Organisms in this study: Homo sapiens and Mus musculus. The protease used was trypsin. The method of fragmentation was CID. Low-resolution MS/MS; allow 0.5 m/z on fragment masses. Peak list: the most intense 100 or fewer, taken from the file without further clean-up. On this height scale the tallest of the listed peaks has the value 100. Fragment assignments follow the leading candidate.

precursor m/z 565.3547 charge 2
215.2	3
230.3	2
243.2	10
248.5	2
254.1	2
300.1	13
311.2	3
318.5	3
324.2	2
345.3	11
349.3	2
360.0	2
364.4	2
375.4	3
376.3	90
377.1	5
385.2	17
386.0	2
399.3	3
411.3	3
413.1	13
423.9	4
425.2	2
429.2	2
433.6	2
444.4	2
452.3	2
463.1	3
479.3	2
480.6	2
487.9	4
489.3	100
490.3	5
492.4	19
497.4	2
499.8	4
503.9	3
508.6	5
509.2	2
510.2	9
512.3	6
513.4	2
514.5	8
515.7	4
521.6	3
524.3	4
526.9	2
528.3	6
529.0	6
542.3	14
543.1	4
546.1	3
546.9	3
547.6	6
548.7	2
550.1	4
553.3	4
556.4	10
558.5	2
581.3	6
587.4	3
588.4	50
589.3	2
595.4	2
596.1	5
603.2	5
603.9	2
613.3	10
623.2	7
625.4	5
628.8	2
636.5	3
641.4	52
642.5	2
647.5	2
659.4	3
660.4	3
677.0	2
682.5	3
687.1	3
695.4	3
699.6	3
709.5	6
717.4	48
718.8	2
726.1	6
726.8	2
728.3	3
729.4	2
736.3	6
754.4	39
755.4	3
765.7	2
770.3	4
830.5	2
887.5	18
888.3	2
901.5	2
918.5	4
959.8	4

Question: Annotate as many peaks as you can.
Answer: {"376.3": "y1 +K[TMT6plex]", "489.3": "y2 +L", "588.4": "y3 +V", "717.4": "y4 +E", "830.5": "y5 +L", "887.5": "y6 +G", "243.2": "b2 +IE", "300.1": "b3 +G", "413.1": "b4 +L", "542.3": "b5 +E", "641.4": "b6 +V", "754.4": "b7 +L", "524.3": "b5-18", "215.2": "a2", "385.2": "a4", "613.3": "a6", "556.4": "prec-18(2+)", "377.1": "y1 13C", "490.3": "y2 13C", "543.1": "b5 13C", "589.3": "y3 13C", "642.5": "b6 13C", "755.4": "b7 13C", "888.3": "y6 13C"}

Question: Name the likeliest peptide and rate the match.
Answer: IEGLEVLK[TMT6plex], 99%

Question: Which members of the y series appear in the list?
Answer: y1, y2, y3, y4, y5 and y6.

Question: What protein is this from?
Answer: Protein phosphatase 1 regulatory subunit 7 (Ppp1r7, Q3UM45, Mus musculus), residues 92 to 99.